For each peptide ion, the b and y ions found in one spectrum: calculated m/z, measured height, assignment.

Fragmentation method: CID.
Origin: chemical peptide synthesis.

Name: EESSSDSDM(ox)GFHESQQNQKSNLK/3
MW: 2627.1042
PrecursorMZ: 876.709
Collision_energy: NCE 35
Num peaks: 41
259.0925 1 b2
346.1245 1 b3
359.2163 6 y6 2+
374.2398 3 y3
416.2378 8 y7 2+
433.1565 4 b4
461.2718 9 y4
480.2671 3 y8 2+
520.1885 10 b5
544.2964 7 y9 2+
587.8124 40 y10 2+
589.3668 5 y5
635.2155 9 b6
652.3337 17 y11 2+
663.2330 2 b12 2+
717.4254 8 y6
720.8631 53 y12 2+
722.2475 13 b7
727.7543 5 b13 2+
794.3973 14 y13 2+
822.9081 54 y14 2+
831.4683 25 y7
835.2996 6 b15 2+
837.2745 14 b8
896.4258 50 y15 2+
959.5269 4 y8
997.4553 100 y17 2+
1041.3313 2 b10
1054.9688 53 y18 2+
1084.4271 1 b19 2+
1087.5854 3 y9
1142.0007 33 y20 2+
1174.6174 4 y10
1185.5167 100 y21 2+
1188.3998 2 b11
1241.5066 8 b22 2+
1303.6600 2 y11
1325.4586 2 b12
1440.7190 1 y12
1454.5012 9 b13
1669.5918 1 b15

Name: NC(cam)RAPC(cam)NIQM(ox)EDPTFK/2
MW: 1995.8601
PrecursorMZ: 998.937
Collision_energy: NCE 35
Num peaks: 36
294.1812 1 y2
395.2289 3 y3
431.1820 3 b3
492.2816 63 y4
502.2191 4 b4
506.2262 1 y8 2+
557.7477 1 b9 2+
599.2719 1 b5
607.3086 8 y5
631.2654 1 b10 2+
736.3512 2 y6
748.3314 1 y12 2+
753.3001 2 b12 2+
759.3025 3 b6
801.8265 1 b13 2+
852.3503 4 b14 2+
861.9005 2 y14 2+
873.3454 2 b7
883.3866 5 y7
925.8846 5 b15 2+
941.9159 4 y15 2+
986.4295 6 b8
1011.4452 1 y8
1114.4880 9 b9
1124.5293 1 y9
1238.5721 1 y10
1261.5234 3 b10
1390.5660 9 b11
1398.6028 1 y11
1495.6555 5 y12
1505.5930 100 b12
1566.6927 1 y13
1602.6458 1 b13
1703.6935 2 b14
1722.7938 1 y14
1850.7618 2 b15

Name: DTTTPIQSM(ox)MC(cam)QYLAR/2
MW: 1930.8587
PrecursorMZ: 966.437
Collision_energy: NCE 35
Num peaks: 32
318.1296 1 b3
359.2401 3 y3
419.1772 1 b4
516.2300 1 b5
522.3035 6 y4
588.2540 1 y9 2+
629.3141 2 b6
650.3621 5 y5
652.2832 2 y10 2+
708.8253 1 y11 2+
757.3516 100 y12 2+
757.3727 100 b7
807.8755 20 y13 2+
810.3927 6 y6
844.4047 2 b8
858.3993 8 y14 2+
908.9232 3 y15 2+
941.4332 6 y7
991.4401 1 b9
1088.4686 6 y8
1122.4806 2 b10
1175.5006 19 y9
1282.5112 1 b11
1303.5592 13 y10
1410.5698 2 b12
1416.6432 1 y11
1513.6960 21 y12
1573.6332 2 b13
1614.7437 1 y13
1686.7172 2 b14
1715.7914 1 y14
1757.7543 2 b15

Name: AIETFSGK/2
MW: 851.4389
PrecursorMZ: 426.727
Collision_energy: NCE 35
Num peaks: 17
147.1128 1 y1
185.1284 27 b2
204.1343 1 y2
219.6210 1 y4 2+
270.1448 1 y5 2+
291.1663 2 y3
314.1711 6 b3
334.6661 2 y6 2+
391.2082 2 y7 2+
415.2187 3 b4
438.2347 4 y4
539.2824 16 y5
562.2871 1 b5
649.3192 1 b6
668.3250 100 y6
706.3406 1 b7
781.4091 1 y7

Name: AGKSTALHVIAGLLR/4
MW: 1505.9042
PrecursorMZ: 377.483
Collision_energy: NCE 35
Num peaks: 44
129.0659 1 b2
129.0840 1 b3 2+
144.6051 2 y2 2+
172.6001 1 b4 2+
175.1190 3 y1
201.1472 5 y3 2+
223.1239 1 b5 2+
229.6579 4 y4 2+
256.1451 1 b8 3+
257.1608 1 b3
258.6425 1 b6 2+
265.1765 2 y5 2+
288.2030 45 y2
289.1678 7 b9 3+
293.5239 1 y8 3+
315.1845 1 b7 2+
326.8625 2 b10 3+
331.2186 1 y9 3+
350.5416 4 b11 3+
369.5487 1 b12 3+
383.7140 2 b8 2+
401.2871 6 y3
417.5908 1 y12 3+
433.2481 11 b9 2+
439.7822 1 y8 2+
445.2405 1 b5
458.3085 15 y4
460.2892 1 y13 3+
496.3242 5 y9 2+
529.3456 5 y5
531.8428 2 y10 2+
553.8195 100 b12 2+
582.3666 1 y11 2+
610.3615 6 b13 2+
625.8826 1 y12 2+
629.3617 1 b7
642.4297 1 y6
689.9301 1 y13 2+
741.4981 1 y7
766.4206 1 b8
865.4890 1 b9
878.5571 1 y8
978.5731 1 b10
1106.6317 1 b12

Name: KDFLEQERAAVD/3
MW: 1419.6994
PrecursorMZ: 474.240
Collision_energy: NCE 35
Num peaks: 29
134.0448 4 y1
196.1024 1 b3 2+
233.1132 18 y2
244.1292 1 b2
252.6445 1 b4 2+
266.1479 1 y5 2+
304.1503 2 y3
317.1658 3 b5 2+
330.6692 1 y6 2+
375.1874 7 y4
381.1951 7 b6 2+
391.1976 2 b3
394.6985 10 y7 2+
445.7163 5 b7 2+
459.2198 4 y8 2+
504.2816 5 b4
515.7618 1 y9 2+
523.7669 11 b8 2+
531.2885 5 y5
559.2855 19 b9 2+
589.2960 4 y10 2+
594.8040 100 b10 2+
633.3243 7 b5
646.8095 4 y11 2+
660.3311 6 y6
761.3828 2 b6
788.3897 2 y7
890.4254 1 b7
1046.5265 1 b8

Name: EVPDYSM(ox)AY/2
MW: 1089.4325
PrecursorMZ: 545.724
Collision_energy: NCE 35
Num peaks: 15
182.0812 41 y1
229.1183 6 b2
253.1183 7 y2
326.1711 1 b3
400.1537 7 y3
441.1980 37 b4
487.1857 18 y4
604.2613 13 b5
650.2490 3 y5
691.2933 4 b6
765.2760 2 y6
838.3287 10 b7
862.3287 19 y7
909.3658 100 b8
961.3972 5 y8

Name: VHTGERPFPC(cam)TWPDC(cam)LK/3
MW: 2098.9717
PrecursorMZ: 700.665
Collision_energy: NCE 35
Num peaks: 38
237.1346 12 b2
260.1969 1 y2
262.6268 1 b5 2+
316.6573 1 y5 2+
338.1823 3 b3
340.6774 1 b6 2+
389.2037 1 b7 2+
395.2037 1 b4
409.6969 1 y6 2+
420.2275 6 y3
460.2207 2 y7 2+
511.2643 2 b9 2+
524.2463 1 b5
535.2545 2 y4
540.2361 2 y8 2+
588.7625 7 y9 2+
632.3073 11 y5
641.8035 6 b11 2+
680.3475 26 b6
734.8431 3 b12 2+
788.8736 3 y12 2+
818.3865 5 y6
840.8830 4 b14 2+
881.9056 42 y14 2+
919.4342 5 y7
920.8983 5 b15 2+
924.4686 6 b8
932.4294 100 y15 2+
977.4404 7 b16 2+
1000.9589 1 y16 2+
1021.5214 1 b9
1079.4648 1 y8
1176.5176 1 y9
1181.5520 1 b10
1282.5997 1 b11
1323.5861 1 y10
1420.6388 1 y11
1468.6791 1 b12